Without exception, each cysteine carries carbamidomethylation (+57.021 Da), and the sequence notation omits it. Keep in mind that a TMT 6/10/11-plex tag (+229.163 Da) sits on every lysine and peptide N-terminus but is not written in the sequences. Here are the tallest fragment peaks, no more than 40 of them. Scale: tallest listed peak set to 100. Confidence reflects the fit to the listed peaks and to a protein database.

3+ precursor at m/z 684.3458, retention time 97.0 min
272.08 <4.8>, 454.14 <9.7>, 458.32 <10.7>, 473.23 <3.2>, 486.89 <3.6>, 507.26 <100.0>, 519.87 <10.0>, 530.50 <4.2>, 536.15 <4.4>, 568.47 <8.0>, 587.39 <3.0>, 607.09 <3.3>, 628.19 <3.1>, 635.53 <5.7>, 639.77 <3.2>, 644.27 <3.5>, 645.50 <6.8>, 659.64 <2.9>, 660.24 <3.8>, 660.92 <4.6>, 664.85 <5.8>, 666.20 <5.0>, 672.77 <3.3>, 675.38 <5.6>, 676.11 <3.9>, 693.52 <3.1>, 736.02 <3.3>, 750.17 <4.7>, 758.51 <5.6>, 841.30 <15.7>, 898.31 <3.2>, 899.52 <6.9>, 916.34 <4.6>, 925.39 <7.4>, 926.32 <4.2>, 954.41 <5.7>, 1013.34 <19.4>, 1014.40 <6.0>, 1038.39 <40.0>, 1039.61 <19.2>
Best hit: MFVSSSGLPPSPVPS[+79.9663]PR
How sure: 90%
PTMs: phosphorylation on S15 | Chemical formula: C86[13C]4H145N21[15N]O28PS | Error: -0.3 ppm | Explained intensity: 67% | Cleavages seen: 6 of 16 | Measured neutral mass: 2050.016 Da
Peak identities: 272.08 -> y2, 536.15 -> y4, 916.34 -> y8, 1013.34 -> y9, 507.26 -> y9^2, 925.39 -> b7, 1038.39 -> b8, 519.87 -> b8^2, 568.47 -> b9^2, 660.24 -> b11^2, 758.51 -> b13^2, 898.31 -> y8-18, 458.32 -> y9-98^2, 841.30 -> b15-98^2, 926.32 -> b7 iso1, 1014.40 -> y9 iso1

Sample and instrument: The sample was taken from Homo sapiens. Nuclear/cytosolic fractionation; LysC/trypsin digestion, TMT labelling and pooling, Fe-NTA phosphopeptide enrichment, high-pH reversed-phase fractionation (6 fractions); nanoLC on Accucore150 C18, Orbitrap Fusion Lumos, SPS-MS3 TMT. The sample: strain: HEK293T; material: cells; extract: phosphopeptide enrichment (Fe-NTA); fraction: 1. Enzymatic digestion was performed using trypsin. Recorded with CID fragmentation (instrument: Orbitrap Fusion Lumos). Low-resolution MS/MS; allow 0.5 m/z on fragment masses.